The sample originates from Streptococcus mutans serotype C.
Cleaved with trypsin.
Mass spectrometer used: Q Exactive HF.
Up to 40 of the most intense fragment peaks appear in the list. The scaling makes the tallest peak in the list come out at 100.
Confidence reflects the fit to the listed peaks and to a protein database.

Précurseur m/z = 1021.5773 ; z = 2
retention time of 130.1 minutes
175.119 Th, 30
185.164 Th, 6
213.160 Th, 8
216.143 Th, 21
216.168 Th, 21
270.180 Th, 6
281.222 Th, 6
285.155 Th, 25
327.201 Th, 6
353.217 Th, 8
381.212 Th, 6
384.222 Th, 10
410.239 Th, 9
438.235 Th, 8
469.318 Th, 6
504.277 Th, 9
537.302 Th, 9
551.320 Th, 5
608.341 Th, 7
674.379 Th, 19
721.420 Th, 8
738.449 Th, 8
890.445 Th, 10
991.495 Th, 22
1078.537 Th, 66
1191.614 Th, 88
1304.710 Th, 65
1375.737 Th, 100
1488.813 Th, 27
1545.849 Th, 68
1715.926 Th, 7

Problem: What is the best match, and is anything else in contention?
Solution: VLNGLGIAIISTSEGLLTDR (confidence 0.99)

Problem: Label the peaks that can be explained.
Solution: 175.12 [y1], 185.16 [a2], 213.16 [b2], 285.16 [internal LNG], 327.20 [b3], 384.22 [b4], 504.28 [y4], 537.30 [b6-17], 674.38 [y6], 721.42 [b8-17], 738.45 [b8], 890.45 [y8], 991.50 [y9], 1078.54 [y10], 1191.61 [y11], 1304.71 [y12], 1375.74 [y13], 1488.81 [y14], 1545.85 [y15], 1715.93 [y17]